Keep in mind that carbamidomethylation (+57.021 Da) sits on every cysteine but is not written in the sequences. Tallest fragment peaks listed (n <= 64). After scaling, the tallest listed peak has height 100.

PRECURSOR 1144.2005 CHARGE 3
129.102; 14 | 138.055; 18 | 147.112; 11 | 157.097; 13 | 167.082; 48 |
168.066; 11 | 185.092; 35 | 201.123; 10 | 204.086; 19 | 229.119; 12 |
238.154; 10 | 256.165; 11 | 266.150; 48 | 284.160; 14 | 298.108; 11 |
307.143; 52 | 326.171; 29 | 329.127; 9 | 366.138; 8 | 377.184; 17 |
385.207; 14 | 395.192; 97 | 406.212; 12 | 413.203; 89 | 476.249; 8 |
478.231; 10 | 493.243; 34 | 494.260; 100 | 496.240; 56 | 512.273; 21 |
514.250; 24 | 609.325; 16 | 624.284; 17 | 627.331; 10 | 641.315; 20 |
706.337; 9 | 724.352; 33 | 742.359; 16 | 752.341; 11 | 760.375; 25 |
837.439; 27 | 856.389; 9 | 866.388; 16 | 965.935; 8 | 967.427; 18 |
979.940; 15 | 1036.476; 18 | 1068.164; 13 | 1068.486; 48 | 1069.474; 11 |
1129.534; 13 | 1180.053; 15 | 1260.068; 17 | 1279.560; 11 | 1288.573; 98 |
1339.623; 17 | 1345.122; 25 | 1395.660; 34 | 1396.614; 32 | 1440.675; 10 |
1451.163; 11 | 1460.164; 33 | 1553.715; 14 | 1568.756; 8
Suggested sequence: [Formyl]-SLPSVETLGCTSVICSDKTGTLTTNQMSVCR (toss-up, 40%)
Interpreted peaks: 979.940 -> y17 2+, 1036.476 -> y18 2+, 1129.534 -> y20 2+, 1180.053 -> y21 2+, 1260.068 -> y22 2+, 1288.573 -> y23 2+, 1345.122 -> y24 2+, 1395.660 -> y25 2+, 1460.164 -> y26 2+, 1068.164 -> y29 3+, 229.119 -> b2, 326.171 -> b3, 413.203 -> b4, 512.273 -> b5, 641.315 -> b6, 742.359 -> b7, 1279.560 -> y23-H2O 2+, 1451.163 -> y26-H2O 2+, 395.192 -> b4-H2O, 494.260 -> b5-H2O, 724.352 -> b7-H2O, 837.439 -> b8-H2O, 201.123 -> a2, 385.207 -> a4, 157.097 -> PS-CO internal, 167.082 -> PS-H2O internal, 185.092 -> PS internal, 266.150 -> PSV-H2O internal, 284.160 -> PSV internal, 514.250 -> PSVET internal, 627.331 -> PSVETL internal

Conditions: Sample: Mus musculus. Experimental condition: genotype: wild type; material: skeletal muscle; extract: integral membrane fraction (carbonate-extracted); time: adult. Digestion of the proteins employed trypsin.